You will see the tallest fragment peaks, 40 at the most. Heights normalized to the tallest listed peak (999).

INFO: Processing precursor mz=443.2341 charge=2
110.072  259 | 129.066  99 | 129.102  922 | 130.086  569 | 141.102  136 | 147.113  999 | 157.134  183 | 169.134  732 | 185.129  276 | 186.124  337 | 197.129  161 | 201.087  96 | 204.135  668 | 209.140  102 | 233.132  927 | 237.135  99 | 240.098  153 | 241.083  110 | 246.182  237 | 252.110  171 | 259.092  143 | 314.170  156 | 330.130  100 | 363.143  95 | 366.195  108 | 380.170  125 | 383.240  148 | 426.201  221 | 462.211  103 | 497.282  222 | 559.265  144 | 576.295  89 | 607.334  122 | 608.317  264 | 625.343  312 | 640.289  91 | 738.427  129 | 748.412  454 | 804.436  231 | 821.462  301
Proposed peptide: M[+15.9949]LQNHVK (99%)
Molecular formula: C37H64N12O11S
Explained intensity: 50%
Bond coverage: 6 of 6
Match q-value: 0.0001
Species: Bacillus subtilis
Order not shown by the fragments: none
Assignments:
110.072 → immonium H
129.102 → y1-H2O
130.086 → y1-NH3
147.113 → y1
197.129 → b2-CH4SO
233.132 → a2
246.182 → y2
380.170 → internal QNH
383.240 → y3
497.282 → y4
608.317 → y5-NH3
625.343 → y5
640.289 → b5
738.427 → y6

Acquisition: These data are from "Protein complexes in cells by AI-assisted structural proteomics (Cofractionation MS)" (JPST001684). The biological source of the sample is Bacillus subtilis subsp. subtilis str. 168. Sample conditions: strain: 168. Protein cleavage by trypsin. The spectra were recorded on Q Exactive.